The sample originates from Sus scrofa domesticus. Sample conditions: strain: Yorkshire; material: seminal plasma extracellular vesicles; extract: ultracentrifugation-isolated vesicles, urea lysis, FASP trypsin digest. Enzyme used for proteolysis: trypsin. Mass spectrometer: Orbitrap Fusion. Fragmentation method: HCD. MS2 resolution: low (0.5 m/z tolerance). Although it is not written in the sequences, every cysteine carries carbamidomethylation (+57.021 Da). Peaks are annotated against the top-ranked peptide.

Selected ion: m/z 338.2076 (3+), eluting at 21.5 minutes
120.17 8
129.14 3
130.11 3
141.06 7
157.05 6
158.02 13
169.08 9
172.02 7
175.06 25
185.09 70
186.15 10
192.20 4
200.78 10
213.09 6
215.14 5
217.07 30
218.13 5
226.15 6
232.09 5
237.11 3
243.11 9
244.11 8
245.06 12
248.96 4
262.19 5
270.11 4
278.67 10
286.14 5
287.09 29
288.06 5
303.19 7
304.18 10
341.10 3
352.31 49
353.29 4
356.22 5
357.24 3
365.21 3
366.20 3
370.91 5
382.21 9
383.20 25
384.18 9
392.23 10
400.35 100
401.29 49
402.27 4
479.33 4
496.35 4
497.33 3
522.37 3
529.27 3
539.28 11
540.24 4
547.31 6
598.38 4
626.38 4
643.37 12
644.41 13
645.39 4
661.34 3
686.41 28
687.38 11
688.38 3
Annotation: 175.06 y1 +R, 232.09 y2 +G, 303.19 y3 +A, 400.35 y4 +P, 200.78 y4^2, 278.67 y5^2 +R, 352.31 y6^2 +F, 213.09 b2 +LV, 158.02 y1-17, 539.28 y5-17, 686.41 y6-17, 382.21 b7-18^2, 185.09 a2, 120.17 imm(F), 540.24 y5-17 iso1, 687.38 y6-17 iso1
Best match: LVPFRPAGR, 99%
Modified residues: none; Theoretical neutral mass: 1011.5978 Da; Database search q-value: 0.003; Observed mass: 1011.601 Da